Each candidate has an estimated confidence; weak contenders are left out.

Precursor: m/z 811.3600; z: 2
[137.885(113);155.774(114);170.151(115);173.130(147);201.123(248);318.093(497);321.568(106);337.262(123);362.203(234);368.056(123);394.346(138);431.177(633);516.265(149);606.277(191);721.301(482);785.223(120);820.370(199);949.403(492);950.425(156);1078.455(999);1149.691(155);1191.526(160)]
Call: LSDDIEEVDEDSQK
Confidence in the match: 99%
Mods: none
Chemical formula: C65H104N16O32
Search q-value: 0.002
Order not fixed by the main ion series: L1-S2, E10-D11, S12-K14
Interpreted peaks: 173.13 a2, 201.12 b2, 318.09 internal-SDD, 362.20 y3, 431.18 b4, 606.28 y5, 721.30 y6, 820.37 y7, 949.40 y8, 1078.46 y9, 1191.53 y10

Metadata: Material from Caenorhabditis elegans was analysed. Experimental condition: material: embryo extract; genotype: endogenous GFP-tagged BUB-1; treatment: GFP nanobody pull-down. Peptides were produced with trypsin as the protease. Note that the instrument was Q Exactive Plus.